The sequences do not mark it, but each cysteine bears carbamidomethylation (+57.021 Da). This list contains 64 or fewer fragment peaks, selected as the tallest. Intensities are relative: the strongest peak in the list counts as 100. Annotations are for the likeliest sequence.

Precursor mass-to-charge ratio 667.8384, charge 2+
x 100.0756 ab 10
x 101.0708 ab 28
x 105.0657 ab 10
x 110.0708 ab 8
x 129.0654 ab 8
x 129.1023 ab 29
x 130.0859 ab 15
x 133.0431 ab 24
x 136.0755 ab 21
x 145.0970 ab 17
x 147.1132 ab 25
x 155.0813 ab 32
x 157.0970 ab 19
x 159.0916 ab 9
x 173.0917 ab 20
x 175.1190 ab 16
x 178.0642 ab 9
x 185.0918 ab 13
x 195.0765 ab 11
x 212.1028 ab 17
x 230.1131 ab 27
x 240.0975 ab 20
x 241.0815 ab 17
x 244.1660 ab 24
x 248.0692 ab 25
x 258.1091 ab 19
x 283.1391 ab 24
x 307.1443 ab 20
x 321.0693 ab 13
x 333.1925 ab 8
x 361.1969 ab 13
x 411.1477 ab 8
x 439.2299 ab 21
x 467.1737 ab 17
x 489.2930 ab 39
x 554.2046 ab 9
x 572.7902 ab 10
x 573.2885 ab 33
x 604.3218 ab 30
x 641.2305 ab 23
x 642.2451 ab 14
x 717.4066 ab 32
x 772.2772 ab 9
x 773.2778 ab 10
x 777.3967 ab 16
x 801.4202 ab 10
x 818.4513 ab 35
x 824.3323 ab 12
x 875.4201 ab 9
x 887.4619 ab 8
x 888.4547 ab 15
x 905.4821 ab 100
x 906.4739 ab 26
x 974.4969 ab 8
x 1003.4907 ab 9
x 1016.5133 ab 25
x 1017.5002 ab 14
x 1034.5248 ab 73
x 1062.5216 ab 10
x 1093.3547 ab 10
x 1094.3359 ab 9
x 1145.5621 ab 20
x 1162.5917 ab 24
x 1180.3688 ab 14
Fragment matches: y1 +K (147.1132), y2 +W (333.1925), y3 +R (489.2930), y4 +D (604.3218), y5 +L (717.4066), y6 +T (818.4513), y7 +S (905.4821), y8 +E (1034.5248), y9 +Q (1162.5917), b2 +AT (173.0917), y1-H2O (129.1023), y1-NH3 (130.0859), y6-NH3 (801.4202), y7-H2O (887.4619), y7-NH3 (888.4547), y8-H2O (1016.5133), y8-NH3 (1017.5002), y9-NH3 (1145.5621), y9-H2O 2+ (572.7902), y9-NH3 2+ (573.2885), b2-H2O (155.0813), b3-H2O (283.1391), a2 (145.0970), internal TQ-H2O (212.1028), internal TQ (230.1131), internal QE-H2O (240.0975), internal QE (258.1091), imm(Q) (101.0708), imm(W) (159.0916)
Ranking:
1) ATQESTLDRWK: confident
Modifications: none | Monoisotopic mass: 1333.6626 Da | Precursor error: -0.3 ppm | Intensity explained: 60% | Precursor neutral mass: 1333.662 Da | Order taken from the database: A1-T2

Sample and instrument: Conditions of this sample: run type: standard. Fragmented using HCD. The peptides are synthetic standards.